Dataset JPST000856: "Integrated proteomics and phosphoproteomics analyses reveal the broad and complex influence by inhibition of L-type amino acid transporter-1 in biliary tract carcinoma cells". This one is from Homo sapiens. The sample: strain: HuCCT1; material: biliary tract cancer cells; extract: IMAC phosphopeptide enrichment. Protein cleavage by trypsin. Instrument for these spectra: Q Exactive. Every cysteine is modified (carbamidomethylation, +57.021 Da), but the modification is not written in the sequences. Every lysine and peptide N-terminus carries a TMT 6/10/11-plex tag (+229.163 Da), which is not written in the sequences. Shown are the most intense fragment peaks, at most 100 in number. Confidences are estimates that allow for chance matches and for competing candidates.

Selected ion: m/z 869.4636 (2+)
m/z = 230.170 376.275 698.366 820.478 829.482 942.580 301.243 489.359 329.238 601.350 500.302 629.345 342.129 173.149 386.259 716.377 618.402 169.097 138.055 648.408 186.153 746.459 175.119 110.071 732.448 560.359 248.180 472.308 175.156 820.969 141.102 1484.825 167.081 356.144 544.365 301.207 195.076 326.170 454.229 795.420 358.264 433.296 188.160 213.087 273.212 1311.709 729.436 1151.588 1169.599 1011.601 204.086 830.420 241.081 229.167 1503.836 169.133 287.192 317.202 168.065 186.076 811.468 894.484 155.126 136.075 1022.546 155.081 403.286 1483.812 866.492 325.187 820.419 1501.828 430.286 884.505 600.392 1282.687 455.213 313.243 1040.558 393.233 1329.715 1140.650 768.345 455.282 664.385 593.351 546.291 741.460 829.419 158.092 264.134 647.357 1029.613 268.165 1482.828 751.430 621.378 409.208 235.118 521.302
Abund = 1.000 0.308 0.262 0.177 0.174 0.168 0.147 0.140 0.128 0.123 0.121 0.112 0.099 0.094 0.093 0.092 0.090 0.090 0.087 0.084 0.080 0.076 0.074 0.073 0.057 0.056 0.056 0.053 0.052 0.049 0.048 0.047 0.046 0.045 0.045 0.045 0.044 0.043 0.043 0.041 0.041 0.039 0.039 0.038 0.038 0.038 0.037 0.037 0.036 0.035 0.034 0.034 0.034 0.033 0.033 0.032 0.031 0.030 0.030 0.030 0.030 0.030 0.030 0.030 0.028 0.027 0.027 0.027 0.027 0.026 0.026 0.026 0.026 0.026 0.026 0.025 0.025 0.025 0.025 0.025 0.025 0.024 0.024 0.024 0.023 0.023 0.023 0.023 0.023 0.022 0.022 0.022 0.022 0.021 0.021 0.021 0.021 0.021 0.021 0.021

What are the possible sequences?
  VGNES[+79.9663]PVQELK (99%)

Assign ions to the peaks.
cleaved tag	230.170
a_1	301.243
int. PVQ	325.187
b_1	329.238
a_2	358.264
y_1	376.275
b_2	386.259
int. PVQE	454.229
a_3	472.308
y_2	489.359
b_3	500.302
y_7-H2O++	546.291
y_3-H2O	600.392
a_4	601.350
y_3	618.402
b_4	629.345
b_5-H3PO4	698.366
y_4-NH3	729.436
y_4	746.459
b_6-H3PO4	795.420
p-H3PO4++	820.478
b_7-H3PO4	894.484
y_6	942.580
y_7-H3PO4	1011.601
b_8-H3PO4	1022.546
y_8-H3PO4	1140.650
b_9-H3PO4	1151.588
y_10-H3PO4	1311.709

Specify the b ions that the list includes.
b1, b2, b3 and b4.

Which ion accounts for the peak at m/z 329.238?
m/z 329.238 is b_1: the first residue (V), charge 1+.

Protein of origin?
WD repeat-containing protein 44 (WDR44, Q5JSH3), residues 46 to 56.

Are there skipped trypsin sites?
Zero.